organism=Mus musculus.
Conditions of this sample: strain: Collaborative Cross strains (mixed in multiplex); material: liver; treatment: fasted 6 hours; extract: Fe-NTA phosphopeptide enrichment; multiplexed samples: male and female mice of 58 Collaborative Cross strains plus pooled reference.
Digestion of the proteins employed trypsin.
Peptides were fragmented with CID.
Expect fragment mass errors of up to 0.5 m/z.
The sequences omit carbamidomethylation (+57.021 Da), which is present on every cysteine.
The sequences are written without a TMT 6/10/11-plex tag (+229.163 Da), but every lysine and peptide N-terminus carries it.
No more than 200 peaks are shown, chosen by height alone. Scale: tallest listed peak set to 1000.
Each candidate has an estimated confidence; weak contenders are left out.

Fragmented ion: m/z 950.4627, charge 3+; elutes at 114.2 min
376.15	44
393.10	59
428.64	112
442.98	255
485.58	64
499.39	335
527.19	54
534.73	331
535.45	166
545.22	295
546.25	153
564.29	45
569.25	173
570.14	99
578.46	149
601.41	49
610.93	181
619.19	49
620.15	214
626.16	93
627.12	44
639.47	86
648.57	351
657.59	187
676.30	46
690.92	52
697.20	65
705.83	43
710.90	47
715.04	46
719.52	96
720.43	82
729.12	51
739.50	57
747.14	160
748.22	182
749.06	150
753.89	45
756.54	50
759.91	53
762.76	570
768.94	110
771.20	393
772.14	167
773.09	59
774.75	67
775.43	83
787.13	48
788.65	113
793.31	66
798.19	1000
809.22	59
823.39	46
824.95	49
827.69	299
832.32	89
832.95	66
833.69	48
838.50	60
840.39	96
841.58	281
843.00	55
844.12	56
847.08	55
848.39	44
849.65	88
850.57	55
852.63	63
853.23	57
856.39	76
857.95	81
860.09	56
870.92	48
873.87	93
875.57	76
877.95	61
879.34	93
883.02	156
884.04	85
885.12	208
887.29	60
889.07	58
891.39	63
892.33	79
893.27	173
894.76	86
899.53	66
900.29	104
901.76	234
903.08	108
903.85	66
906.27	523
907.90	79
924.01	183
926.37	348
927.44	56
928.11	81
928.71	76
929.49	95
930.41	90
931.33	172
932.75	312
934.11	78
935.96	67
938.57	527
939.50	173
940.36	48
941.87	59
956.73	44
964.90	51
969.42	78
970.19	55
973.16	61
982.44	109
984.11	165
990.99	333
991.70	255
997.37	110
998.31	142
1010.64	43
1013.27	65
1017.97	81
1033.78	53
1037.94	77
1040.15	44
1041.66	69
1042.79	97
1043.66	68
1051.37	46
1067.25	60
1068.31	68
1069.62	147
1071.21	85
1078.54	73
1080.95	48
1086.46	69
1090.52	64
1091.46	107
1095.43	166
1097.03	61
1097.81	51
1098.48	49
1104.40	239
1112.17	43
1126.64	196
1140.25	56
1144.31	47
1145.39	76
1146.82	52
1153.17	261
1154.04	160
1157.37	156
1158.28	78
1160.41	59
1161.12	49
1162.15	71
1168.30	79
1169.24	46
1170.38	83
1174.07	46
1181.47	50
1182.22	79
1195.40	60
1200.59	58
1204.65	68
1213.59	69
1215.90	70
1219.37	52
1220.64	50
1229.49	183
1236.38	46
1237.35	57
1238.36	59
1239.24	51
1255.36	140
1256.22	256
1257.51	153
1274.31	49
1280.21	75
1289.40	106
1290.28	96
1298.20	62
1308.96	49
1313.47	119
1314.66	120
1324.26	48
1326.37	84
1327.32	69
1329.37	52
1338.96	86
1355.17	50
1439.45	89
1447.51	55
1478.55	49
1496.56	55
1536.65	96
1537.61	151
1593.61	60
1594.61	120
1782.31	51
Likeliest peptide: YPLSGHLASTGPLASTES[+79.9663]PEPSWR (90%)
Modified residues: phosphorylation on S18 | Chemical formula: C121[13C]4H191N31[15N]O42P | Error: +0.9 ppm | Share of listed intensity explained: 33% | Bond coverage: 15 of 23 | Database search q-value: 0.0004 | Species: Mus musculus | Order not shown by the fragments: P2-G5, H6-L7, P19-E20, P21-R24
Ions assigned: b14^2+ = 798.19, b13^2+ = 762.76, y7 = 938.57, y6 = 771.20, b7^2+ = 499.39, b18-H3PO4^2+ = 990.99, b8^2+ = 534.73, y4 = 545.22, b15^2+ = 841.58, b20^2+ = 1153.17, b11^2+ = 657.59, y23^2+ = 1229.49, y14-H3PO4^2+ = 748.22, y7 isotope = 939.50, y6 isotope = 772.14, b5 = 747.14, y10-H3PO4 = 1157.37, b9^2+ = 578.46, y10 = 1255.36, b14 = 1594.61, b11 isotope = 1314.66, b11 = 1313.47, y13^2+ = 768.94, b7 = 997.37, b23-H3PO4^2+ = 1289.40, y7-H3PO4 = 840.39, y13 = 1536.65, y12 = 1439.45, y11 = 1326.37, y9 = 1168.30, y10-H3PO4 isotope = 1158.28, y11 isotope = 1327.32, y14 = 1593.61, y8 = 1067.25, b1 = 393.10, y9 isotope = 1169.24